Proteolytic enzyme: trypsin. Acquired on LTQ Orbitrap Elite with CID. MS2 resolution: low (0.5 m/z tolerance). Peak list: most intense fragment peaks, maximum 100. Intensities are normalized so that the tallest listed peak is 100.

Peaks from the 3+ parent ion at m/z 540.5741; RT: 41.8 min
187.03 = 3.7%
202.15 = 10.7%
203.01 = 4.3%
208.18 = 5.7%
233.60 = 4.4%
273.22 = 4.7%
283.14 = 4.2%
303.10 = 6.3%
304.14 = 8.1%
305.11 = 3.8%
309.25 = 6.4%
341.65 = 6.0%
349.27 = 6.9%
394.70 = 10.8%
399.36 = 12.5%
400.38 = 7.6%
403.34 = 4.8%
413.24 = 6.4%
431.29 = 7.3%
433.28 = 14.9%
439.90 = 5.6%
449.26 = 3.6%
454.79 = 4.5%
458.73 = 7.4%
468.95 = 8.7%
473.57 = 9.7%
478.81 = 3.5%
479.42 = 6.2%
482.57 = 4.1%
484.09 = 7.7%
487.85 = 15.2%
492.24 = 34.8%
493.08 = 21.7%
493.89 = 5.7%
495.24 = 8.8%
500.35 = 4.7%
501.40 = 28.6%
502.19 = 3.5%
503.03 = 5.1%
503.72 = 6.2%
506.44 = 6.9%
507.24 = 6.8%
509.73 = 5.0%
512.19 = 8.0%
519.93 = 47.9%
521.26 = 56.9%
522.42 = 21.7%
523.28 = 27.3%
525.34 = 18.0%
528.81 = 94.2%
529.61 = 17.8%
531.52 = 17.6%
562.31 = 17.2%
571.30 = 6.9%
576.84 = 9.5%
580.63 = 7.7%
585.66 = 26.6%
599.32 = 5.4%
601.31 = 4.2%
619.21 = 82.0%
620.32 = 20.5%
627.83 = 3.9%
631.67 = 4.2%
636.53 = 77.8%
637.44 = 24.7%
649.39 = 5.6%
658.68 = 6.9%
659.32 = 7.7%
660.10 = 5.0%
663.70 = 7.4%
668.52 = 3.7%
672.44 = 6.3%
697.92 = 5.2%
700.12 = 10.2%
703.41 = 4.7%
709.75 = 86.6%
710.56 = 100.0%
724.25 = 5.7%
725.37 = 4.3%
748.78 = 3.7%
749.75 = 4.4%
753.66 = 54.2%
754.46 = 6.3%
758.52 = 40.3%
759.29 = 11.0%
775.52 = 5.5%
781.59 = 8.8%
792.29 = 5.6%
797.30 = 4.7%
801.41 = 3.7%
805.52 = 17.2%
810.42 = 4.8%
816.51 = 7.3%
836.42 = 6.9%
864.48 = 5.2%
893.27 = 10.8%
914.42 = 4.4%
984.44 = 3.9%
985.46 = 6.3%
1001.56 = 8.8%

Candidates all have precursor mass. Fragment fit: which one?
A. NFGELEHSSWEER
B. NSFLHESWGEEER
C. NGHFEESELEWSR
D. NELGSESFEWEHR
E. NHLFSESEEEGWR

B, i.e. NSFLHESWGEEER.

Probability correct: 99%
Fragment assignments: 202.15: b2+; 304.14: y2+; 349.27: b3+; 399.36: b7-H2O++; 433.28: y3+; 492.24: b8-H2O++; 501.40: b8++; 562.31: y4+; 599.32: b5+; 619.21: y5+; 620.32: y5+ 13C; 636.53: y10++; 709.75: y11++; 753.66: y12++; 805.52: y6+; 1001.56: b8+